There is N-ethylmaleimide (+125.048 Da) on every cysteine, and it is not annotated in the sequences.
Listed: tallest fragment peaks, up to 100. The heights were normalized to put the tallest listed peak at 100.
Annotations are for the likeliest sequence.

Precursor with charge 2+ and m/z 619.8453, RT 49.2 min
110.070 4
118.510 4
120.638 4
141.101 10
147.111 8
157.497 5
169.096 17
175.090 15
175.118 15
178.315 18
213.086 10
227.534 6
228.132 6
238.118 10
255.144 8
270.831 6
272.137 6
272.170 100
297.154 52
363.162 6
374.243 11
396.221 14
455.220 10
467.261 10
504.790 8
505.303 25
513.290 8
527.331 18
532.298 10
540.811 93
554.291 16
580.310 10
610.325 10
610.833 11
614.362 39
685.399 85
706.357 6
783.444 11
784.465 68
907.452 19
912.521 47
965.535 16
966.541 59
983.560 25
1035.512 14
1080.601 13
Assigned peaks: 175.118 -> y1+; 272.170 -> y2+; 527.331 -> y5+; 614.362 -> y6+; 685.399 -> y7+; 784.465 -> y8+; 912.521 -> y9+; 983.560 -> y10+; 1080.601 -> y11+; 540.811 -> y11++; 455.220 -> b5+; 554.291 -> b6+; 255.144 -> y2-NH3+; 965.535 -> y10-H2O+; 966.541 -> y10-NH3+; 532.298 -> y11-NH3++; 238.118 -> b3-H2O+; 228.132 -> a3+; 610.833 -> precursor-H2O++; 141.101 -> int(PA-CO); 169.096 -> int(PA); 297.154 -> int(PAQ); 396.221 -> int(PAQV); 467.261 -> int(PAQVA)
Shortlist:
#1 ASPAQVASAALPR [50%]
#2 ASPAQVASAAIPR [50%]
Measured neutral mass: 1237.676 Da

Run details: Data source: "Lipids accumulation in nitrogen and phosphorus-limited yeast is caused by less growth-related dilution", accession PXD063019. Species in the dataset: Yarrowia lipolytica and Rhodotorula toruloides. Experimental condition: strain: IFO0880; material: cells; method: label-free data-dependent acquisition, Orbitrap Fusion Lumos. Enzyme: trypsin. Spectra were acquired by HCD fragmentation.